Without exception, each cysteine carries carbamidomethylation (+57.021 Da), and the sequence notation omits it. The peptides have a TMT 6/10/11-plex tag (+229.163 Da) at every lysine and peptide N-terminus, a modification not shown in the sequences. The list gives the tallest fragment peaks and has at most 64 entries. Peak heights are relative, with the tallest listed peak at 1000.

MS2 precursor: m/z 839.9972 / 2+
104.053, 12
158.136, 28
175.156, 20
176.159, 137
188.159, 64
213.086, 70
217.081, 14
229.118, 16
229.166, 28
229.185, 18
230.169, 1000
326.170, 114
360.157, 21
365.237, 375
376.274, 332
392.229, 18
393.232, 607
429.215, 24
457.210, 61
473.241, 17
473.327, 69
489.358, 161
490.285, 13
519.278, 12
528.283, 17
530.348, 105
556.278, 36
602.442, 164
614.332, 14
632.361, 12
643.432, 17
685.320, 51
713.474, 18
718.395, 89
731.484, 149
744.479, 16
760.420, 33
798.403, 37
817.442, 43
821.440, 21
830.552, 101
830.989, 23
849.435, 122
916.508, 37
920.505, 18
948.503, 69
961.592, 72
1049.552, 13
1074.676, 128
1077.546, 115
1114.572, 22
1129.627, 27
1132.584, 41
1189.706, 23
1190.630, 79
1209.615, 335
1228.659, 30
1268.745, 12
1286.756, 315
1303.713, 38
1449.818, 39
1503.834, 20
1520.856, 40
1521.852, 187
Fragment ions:
| m/z | ion |
|---|---|
| 376.274 | y1 +K |
| 489.358 | y2 +L |
| 602.442 | y3 +L |
| 731.484 | y4 +E |
| 830.552 | y5 +V |
| 961.592 | y6 +M |
| 1074.676 | y7 +L |
| 1189.706 | y8 +D |
| 1286.756 | y9 +P |
| 393.232 | b1 +Y |
| 490.285 | b2 +P |
| 718.395 | b4 +DL |
| 849.435 | b5 +M |
| 948.503 | b6 +V |
| 1077.546 | b7 +E |
| 1190.630 | b8 +L |
| 1303.713 | b9 +L |
| 713.474 | y4-18 |
| 1268.745 | y9-18 |
| 365.237 | a1 |
| 821.440 | a5 |
| 920.505 | a6 |
| 1049.552 | a7 |
| 830.989 | precursor-18^2 |
| 213.086 | int PD |
| 229.118 | int DL |
| 326.170 | int PDL |
| 360.157 | int DLM |
| 457.210 | int PDLM |
| 473.241 | int LMVE |
| 556.278 | int PDLMV |
| 685.320 | int PDLMVE |
| 104.053 | M immonium |
| 230.169 | whole tag |
Rank 1: YPDLMVELLK (prob. 0.99)
Elemental formula: C73[13C]8H133N13[15N]2O20S
Mass error: +1.0 ppm
Matched intensity: 75%
Bond coverage: 9 of 9
Species: Nematostella vectensis
Precursor neutral mass: 1677.980 Da
Order taken from the database: none

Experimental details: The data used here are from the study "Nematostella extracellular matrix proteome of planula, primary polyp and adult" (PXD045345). Taxon: Nematostella vectensis. Sample conditions: material: decellularized mesoglea (extracellular matrix). Protease: trypsin. Spectra from Q Exactive.